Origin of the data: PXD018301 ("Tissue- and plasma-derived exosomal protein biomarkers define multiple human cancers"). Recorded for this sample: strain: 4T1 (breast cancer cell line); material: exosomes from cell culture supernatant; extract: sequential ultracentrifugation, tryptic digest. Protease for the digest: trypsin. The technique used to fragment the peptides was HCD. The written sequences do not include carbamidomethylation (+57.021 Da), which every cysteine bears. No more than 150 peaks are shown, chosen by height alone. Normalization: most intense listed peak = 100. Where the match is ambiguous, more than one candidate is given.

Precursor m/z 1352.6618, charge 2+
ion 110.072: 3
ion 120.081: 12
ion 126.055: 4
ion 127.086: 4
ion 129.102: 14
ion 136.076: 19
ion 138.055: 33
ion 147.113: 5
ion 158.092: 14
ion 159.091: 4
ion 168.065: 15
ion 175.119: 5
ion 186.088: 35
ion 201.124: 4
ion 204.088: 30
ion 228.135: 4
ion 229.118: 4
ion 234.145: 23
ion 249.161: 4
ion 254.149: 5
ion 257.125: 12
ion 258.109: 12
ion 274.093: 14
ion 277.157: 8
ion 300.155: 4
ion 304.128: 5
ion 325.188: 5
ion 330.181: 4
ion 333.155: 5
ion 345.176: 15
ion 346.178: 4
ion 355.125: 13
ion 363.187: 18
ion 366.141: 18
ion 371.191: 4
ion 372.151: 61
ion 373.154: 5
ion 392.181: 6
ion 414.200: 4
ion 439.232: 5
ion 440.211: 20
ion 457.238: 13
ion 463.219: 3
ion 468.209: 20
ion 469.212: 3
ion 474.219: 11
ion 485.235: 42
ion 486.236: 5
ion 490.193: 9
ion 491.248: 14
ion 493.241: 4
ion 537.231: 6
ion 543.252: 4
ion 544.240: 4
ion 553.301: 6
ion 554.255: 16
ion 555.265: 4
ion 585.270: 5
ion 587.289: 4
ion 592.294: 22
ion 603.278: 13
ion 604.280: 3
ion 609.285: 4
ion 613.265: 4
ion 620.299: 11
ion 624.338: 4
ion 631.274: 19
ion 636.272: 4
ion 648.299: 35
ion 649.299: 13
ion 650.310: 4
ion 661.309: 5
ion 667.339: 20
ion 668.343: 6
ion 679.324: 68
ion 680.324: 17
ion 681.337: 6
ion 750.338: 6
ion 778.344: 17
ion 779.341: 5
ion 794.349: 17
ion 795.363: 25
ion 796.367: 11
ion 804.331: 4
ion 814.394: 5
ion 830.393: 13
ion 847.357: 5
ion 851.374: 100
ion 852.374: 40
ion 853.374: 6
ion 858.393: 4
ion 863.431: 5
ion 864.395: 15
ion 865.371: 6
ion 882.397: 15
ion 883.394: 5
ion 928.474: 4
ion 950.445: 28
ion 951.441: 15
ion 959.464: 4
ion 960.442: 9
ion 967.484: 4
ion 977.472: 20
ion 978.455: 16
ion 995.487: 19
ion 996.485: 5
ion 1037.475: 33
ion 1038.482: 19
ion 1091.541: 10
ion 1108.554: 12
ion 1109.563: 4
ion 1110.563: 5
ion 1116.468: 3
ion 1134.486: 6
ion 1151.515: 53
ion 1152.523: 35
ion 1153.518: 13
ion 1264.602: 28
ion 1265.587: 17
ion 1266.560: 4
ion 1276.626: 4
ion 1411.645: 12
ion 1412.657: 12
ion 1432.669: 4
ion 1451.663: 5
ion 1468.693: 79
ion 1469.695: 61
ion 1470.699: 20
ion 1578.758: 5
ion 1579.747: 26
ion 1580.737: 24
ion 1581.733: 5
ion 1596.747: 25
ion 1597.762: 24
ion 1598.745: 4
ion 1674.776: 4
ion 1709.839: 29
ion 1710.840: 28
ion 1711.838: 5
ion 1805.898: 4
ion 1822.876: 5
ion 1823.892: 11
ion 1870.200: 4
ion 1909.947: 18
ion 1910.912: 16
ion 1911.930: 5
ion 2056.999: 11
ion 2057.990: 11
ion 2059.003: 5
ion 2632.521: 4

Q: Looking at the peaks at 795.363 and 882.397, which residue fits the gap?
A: Between the peaks lies a gap of 87.034, matching serine (S), for which the residue mass is 87.032.

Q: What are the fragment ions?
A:
  147.113 y1+ +K
  234.145 y2+ +S
  363.187 y3+ +E
  491.248 y4+ +Q
  592.294 y5+ +T
  679.324 y6+ +S
  794.349 y7+ +D
  851.374 y8+ +G
  950.445 y9+ +V
  1037.475 y10+ +S
  1151.515 y11+ +N
  1264.602 y12+ +I
  1468.693 y14+ +GF
  1596.747 y15+ +Q
  1709.839 y16+ +L
  1909.947 y18+ +SL
  2056.999 y19+ +F
  186.088 b2+ +NA
  257.125 b3+ +A
  372.151 b4+ +D
  485.235 b5+ +L
  648.299 b6+ +Y
  795.363 b7+ +F
  882.397 b8+ +S
  995.487 b9+ +L
  1108.554 b10+ +L
  129.102 y1-H2O+
  345.176 y3-H2O+
  474.219 y4-NH3+
  661.309 y6-H2O+
  1134.486 y11-NH3+
  1451.663 y14-NH3+
  1578.758 y15-H2O+
  1805.898 y17-NH3+
  355.125 b4-NH3+
  468.209 b5-NH3+
  631.274 b6-NH3+
  778.344 b7-NH3+
  864.395 b8-H2O+
  865.371 b8-NH3+
  977.472 b9-H2O+
  978.455 b9-NH3+
  1091.541 b10-NH3+
  1276.626 b12-NH3+
  158.092 a2+
  457.238 a5+
  967.484 a9+
  201.124 internal SL
  228.135 internal IN
  229.118 internal DL
  258.109 internal QE
  300.155 internal ADL
  333.155 internal QGF
  371.191 internal AADL
  392.181 internal DLY
  463.219 internal ADLY
  120.081 imm(F)
  136.076 imm(Y)
  346.178 y3-H2O+ isotope
  373.154 b4+ isotope
  469.212 b5-NH3+ isotope
  486.236 b5+ isotope
  649.299 b6+ isotope
  680.324 y6+ isotope
  779.341 b7-NH3+ isotope
  796.367 b7+ isotope
  852.374 y8+ isotope
  853.374 y8+ 2nd isotope
  883.394 b8+ isotope
  951.441 y9+ isotope
  996.485 b9+ isotope
  1038.482 y10+ isotope
  1109.563 b10+ isotope
  1110.563 b10+ 2nd isotope
  1152.523 y11+ isotope
  1153.518 y11+ 2nd isotope
  1469.695 y14+ isotope
  1470.699 y14+ 2nd isotope
  1597.762 y15+ isotope
  1710.840 y16+ isotope
  1711.838 y16+ 2nd isotope
  2057.990 y19+ isotope
  2059.003 y19+ 2nd isotope

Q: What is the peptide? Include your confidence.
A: NAADLYFSLLQGFINSVGDSTQESK - high, 99%